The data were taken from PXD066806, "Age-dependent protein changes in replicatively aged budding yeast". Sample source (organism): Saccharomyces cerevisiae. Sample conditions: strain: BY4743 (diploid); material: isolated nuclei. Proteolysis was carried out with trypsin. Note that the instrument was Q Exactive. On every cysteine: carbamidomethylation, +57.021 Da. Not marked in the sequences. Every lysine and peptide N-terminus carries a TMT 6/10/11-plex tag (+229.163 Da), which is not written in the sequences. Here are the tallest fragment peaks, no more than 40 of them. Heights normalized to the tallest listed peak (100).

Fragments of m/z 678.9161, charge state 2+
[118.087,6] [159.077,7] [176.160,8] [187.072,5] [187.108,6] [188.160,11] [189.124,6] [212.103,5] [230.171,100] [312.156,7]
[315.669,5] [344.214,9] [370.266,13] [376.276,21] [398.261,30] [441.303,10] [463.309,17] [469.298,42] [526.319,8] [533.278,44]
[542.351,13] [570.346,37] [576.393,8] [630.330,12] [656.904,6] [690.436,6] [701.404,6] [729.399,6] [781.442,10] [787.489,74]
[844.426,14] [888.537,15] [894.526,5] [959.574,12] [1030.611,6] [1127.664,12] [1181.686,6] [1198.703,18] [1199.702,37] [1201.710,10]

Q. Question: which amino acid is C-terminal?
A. K = lysine.

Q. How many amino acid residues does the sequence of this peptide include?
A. The peptide is 9 residues long.

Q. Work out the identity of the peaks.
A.
ion	m/z
y1 +K	376.276
y2 +S	463.309
y3 +L	576.393
y4 +N	690.436
y5 +P	787.489
y6 +T	888.537
y7 +A	959.574
y8 +A	1030.611
b2 +PA	398.261
b3 +A	469.298
b4 +T	570.346
b6 +PN	781.442
b7 +L	894.526
a2	370.266
a3	441.303
a4	542.351
internal PN	212.103
cleaved tag	230.171

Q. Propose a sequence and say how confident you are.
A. PAATPNLSK (confidence 99%)

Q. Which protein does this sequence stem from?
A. Protein MRH1 (MRH1, Q12117), residues 292 to 300.

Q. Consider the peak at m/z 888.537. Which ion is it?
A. The ion y6 gives the peak at m/z 888.537; it corresponds to the last 6 residues (TPNLSK), charge 1+.